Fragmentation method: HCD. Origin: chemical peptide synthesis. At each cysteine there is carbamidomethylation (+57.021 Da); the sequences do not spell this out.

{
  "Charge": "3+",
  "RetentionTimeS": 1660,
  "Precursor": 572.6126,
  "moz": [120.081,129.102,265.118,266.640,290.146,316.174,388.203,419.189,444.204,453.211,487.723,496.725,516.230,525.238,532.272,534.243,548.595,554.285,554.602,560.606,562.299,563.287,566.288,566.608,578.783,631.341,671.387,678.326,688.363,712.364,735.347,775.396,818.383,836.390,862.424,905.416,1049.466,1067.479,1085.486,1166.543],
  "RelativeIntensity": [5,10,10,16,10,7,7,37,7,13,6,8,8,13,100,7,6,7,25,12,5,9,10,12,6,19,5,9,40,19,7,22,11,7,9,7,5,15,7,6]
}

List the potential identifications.
1. EYGKAFGTSSGVIEDR 0.99

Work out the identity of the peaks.
imm. F = 120.081; a2 = 265.118; y4^2+ = 266.640; y2 = 290.146; y5^2+ = 316.174; y7^2+ = 388.203; y3 = 419.189; y4 = 532.272; b11-18^2+ = 534.243; prec-18^3+ = 566.608; y5 = 631.341; b6-18 = 678.326; y6 = 688.363; y14^2+ = 712.364; b7-18 = 735.347; y7 = 775.396; b8-18 = 836.390; y8 = 862.424; b11-18 = 1067.479; b11 = 1085.486; b12-18 = 1166.543